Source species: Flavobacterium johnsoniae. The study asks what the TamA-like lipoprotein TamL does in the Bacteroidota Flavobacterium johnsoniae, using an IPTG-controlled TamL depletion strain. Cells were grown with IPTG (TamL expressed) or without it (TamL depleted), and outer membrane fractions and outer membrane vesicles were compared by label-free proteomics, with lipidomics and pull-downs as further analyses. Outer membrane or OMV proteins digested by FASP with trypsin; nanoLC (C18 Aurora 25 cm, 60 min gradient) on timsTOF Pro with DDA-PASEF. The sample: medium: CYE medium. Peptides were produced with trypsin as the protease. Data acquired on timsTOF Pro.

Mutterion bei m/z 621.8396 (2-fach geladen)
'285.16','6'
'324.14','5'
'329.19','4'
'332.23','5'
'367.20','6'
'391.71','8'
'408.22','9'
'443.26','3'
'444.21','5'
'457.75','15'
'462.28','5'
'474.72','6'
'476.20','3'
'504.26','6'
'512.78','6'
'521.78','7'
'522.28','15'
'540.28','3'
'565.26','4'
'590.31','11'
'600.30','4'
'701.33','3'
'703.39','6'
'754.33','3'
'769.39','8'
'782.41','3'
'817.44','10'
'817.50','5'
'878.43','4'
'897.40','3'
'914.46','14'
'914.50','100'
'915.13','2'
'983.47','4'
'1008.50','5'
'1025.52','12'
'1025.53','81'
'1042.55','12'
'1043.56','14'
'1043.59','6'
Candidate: SIQPNLEEGKK - 0.99
Mods: none | Error: +2.5 ppm | Share of listed intensity explained: 52% | Bonds covered: 7 of 10 | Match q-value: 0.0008 | Observed mass: 1241.665 Da
Peak annotations:
b3	329.19
y3	332.23
b4-H2O	408.22
y4-H2O	443.26
int. EEGK	444.21
y8(2+)	457.75
y9-H2O(2+)	512.78
y9(2+)	521.78
b5	540.28
y5	590.31
y6	703.39
b7	782.41
y7	817.44
y8	914.50
y9-NH3	1025.52
y9	1042.55
y9 isotope	1043.56